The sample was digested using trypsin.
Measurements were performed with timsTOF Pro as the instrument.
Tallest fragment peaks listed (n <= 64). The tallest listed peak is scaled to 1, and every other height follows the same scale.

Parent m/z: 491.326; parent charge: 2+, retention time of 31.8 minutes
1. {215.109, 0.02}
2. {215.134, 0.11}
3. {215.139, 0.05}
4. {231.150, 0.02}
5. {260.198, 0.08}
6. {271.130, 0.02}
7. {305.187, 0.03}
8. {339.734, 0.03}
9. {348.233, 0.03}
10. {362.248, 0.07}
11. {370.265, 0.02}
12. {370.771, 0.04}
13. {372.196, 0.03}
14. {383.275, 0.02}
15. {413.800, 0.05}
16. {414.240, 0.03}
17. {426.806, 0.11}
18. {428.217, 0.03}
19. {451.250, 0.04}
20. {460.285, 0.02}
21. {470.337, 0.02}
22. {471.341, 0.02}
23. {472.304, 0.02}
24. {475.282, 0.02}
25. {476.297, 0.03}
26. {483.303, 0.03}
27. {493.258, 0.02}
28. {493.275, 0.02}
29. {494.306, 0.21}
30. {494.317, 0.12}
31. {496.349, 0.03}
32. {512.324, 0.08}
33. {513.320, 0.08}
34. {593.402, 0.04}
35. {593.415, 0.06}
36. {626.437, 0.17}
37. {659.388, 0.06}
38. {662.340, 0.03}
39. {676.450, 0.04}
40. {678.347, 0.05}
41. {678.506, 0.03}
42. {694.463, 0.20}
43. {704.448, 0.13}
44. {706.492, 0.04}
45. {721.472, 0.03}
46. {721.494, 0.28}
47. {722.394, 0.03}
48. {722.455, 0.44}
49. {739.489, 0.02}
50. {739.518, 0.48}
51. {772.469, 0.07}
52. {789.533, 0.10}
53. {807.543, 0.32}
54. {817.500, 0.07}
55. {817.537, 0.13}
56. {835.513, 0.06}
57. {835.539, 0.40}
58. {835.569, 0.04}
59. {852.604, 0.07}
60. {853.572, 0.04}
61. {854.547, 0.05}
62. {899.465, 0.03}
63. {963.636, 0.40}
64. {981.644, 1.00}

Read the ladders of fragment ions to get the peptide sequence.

Charge 2+ and m/z 491.326 put the neutral mass of the precursor at 980.637 Da.

Beginning at water plus a proton (19.018), read the y ions from the C-terminus:
y2 260.198: +241.180 = possibly K + L/I
y4 470.337: +210.139 = possibly L/I + P
y5 626.437: +156.100 = R
y6 739.518: +113.081 = L/I
y7 852.604: +113.086 = L/I
Between the last y ion and the whole peptide (MH+): 129.04 = E

b series, read from the N-terminus, beginning at a proton (1.007):
b 512.324: +511.317 = a gap, not read here
b 722.455: +210.131 = possibly L/I + P
b 835.539: +113.084 = L/I
From the final b ion to the whole peptide (MH+ minus water): 128.10 = K

Result: ELLR{210.131}LK, incomplete where a mass is shown. Read L as L or I.

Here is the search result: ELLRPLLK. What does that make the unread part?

210.131: PL, 210.137 by calculation
Total: 980.638 Da calculated, 980.637 Da from the precursor.

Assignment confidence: 0.99
Ions assigned:
260.20  y2
470.34  y4
626.44  y5
739.52  y6
370.27  y6 2+
852.60  y7
426.81  y7 2+
512.32  b4
305.19  b5 2+
722.46  b6
835.54  b7
835.57  y7-NH3
494.31  b4-H2O
704.45  b6-H2O
817.54  b7-H2O
215.14  a2
694.46  a6
807.54  a7
981.64  precursor
383.28  internal LLR